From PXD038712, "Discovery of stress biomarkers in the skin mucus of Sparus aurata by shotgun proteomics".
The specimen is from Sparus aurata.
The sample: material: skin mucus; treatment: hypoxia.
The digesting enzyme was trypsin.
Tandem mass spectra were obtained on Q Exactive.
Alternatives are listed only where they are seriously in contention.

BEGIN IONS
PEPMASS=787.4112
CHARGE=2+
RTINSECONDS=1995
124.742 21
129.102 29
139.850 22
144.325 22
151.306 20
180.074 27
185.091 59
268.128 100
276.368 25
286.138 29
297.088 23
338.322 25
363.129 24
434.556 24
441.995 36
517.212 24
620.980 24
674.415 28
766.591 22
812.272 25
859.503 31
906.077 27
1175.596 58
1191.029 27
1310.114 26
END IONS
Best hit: (ac)-AATIDNSNAVQATKK, fairly confident, 90%
Molecular formula: C65H112N20O25 | Intensity explained: 43% | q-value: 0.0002 | Protein: Prefoldin subunit 3 (VBP1, A0A671VWW1) | Location: 2-16 | Protein's organism: Sparus aurata | Residues whose order the peaks leave open: A1-A2, D5-S7, N8-A9, V10-K15
Ion assignments: 129.102 [y1-H2O]; 185.091 [b2]; 268.128 [b3-H2O]; 286.138 [b3]; 674.415 [y6]; 859.503 [y8]; 1175.596 [y11]